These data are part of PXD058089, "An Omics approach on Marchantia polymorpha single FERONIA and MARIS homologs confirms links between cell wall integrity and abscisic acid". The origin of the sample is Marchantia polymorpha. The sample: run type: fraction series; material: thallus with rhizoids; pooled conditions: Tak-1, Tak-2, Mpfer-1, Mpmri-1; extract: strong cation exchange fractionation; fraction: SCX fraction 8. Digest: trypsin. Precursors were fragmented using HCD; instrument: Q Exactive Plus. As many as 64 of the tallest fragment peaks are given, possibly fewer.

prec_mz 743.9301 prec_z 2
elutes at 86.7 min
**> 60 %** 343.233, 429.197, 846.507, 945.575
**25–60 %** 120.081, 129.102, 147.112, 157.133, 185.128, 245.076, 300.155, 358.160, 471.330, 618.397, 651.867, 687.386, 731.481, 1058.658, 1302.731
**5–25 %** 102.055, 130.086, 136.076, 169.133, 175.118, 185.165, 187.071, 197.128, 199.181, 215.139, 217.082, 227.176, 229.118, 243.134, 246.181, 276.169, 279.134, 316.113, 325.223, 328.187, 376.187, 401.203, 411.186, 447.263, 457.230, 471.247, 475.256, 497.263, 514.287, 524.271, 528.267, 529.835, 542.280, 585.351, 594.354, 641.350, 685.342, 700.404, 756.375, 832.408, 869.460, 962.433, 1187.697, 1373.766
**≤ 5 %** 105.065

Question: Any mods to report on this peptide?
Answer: No modifications to list.

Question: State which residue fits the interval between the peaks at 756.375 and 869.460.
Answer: gap=113.085; residue=leucine or isoleucine (L/I); residue mass=113.084

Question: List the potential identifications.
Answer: LADELVDLFKPVK
Reliability: firm, 99%
Alternatives: none close

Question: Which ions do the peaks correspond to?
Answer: 102.055 -> immonium E, 120.081 -> immonium F, 129.102 -> y(1)-H2O, 130.086 -> y(1)-NH3, 147.112 -> y(1), 157.133 -> a(2), 169.133 -> internal PV-CO, 185.128 -> b(2), 187.071 -> internal AD, 197.128 -> internal PV, 215.139 -> internal EL-CO, 217.082 -> internal DE-CO, 229.118 -> internal DL, 243.134 -> internal EL, 245.076 -> internal DE, 246.181 -> y(2), 276.169 -> internal FK, 300.155 -> b(3), 316.113 -> internal ADE, 325.223 -> y(3)-H2O, 328.187 -> internal LVD, 343.233 -> y(3), 358.160 -> internal DEL, 376.187 -> internal DLF, 401.203 -> a(4), 411.186 -> b(4)-H2O, 429.197 -> b(4), 457.230 -> internal DELV, 471.330 -> y(4), 475.256 -> internal VDLF, 514.287 -> a(5), 524.271 -> b(5)-H2O, 529.835 -> y(9)++, 542.280 -> b(5), 585.351 -> y(10)-H2O++, 594.354 -> y(10)++, 618.397 -> y(5), 641.350 -> b(6), 651.867 -> y(11)++, 687.386 -> y(12)++, 731.481 -> y(6), 756.375 -> b(7), 846.507 -> y(7), 869.460 -> b(8), 945.575 -> y(8), 1058.658 -> y(9), 1187.697 -> y(10), 1302.731 -> y(11), 1373.766 -> y(12)

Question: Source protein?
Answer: Uncharacterized protein (Mp_3g21250, A0AAF6B364), residues 165 to 177 (other genes whose proteins hold it: 1).

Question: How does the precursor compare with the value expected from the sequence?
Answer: Calculation gives m/z 743.9294, hence an error of +0.9 ppm.

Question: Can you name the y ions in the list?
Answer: y1, y2, y3, y4, y5, y6, y7, y8, y9, y10, y11 and y12.